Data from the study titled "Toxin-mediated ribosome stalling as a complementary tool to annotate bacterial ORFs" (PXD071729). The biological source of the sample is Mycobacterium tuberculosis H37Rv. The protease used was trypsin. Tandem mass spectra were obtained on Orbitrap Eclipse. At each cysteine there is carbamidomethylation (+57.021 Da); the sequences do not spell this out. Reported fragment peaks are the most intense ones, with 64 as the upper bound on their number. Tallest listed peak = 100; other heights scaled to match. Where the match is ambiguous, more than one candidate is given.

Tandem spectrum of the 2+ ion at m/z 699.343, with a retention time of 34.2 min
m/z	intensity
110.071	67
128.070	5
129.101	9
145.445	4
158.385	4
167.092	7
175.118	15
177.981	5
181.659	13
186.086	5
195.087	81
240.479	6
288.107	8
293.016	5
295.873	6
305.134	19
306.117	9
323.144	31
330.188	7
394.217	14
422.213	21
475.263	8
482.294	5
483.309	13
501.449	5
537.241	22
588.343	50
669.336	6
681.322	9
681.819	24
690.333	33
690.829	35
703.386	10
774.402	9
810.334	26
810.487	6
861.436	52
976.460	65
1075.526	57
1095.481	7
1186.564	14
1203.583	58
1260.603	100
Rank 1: HGQVDSADLATQR
Confidence: high, 99%
Alternative assignments: none found
Modifications: none
Theoretical neutral mass: 1396.6695 Da
Share of listed intensity explained: 85%
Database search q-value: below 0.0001
From protein: Biotin synthase auxiliary protein (bsaP, P9WLT7)
Taxon: Mycobacterium tuberculosis
Neutral mass: 1396.671 Da
Order not fixed by the main ion series: A10-T11
Peak labels:
110.071	67	imm(H)
128.070	5	?
129.101	9	?
145.445	4	?
158.385	4	?
167.092	7	a2+
175.118	15	y1+
177.981	5	?
181.659	13	?
186.086	5	internal-GQ
195.087	81	b2+
240.479	6	?
288.107	8	?
293.016	5	?
295.873	6	?
305.134	19	b3-H2O+
306.117	9	b3-NH3+
323.144	31	b3+
330.188	7	?
394.217	14	a4+
422.213	21	b4+
475.263	8	y4+
482.294	5	?
483.309	13	?
501.449	5	?
537.241	22	b5+
588.343	50	y5+
669.336	6	?
681.322	9	?
681.819	24	?
690.333	33	precursor-H2O++
690.829	35	precursor-NH3++
703.386	10	y6+
774.402	9	y7+
810.334	26	b8+
810.487	6	?
861.436	52	y8+
976.460	65	y9+
1075.526	57	y10+
1095.481	7	b11+
1186.564	14	y11-NH3+
1203.583	58	y11+
1260.603	100	y12+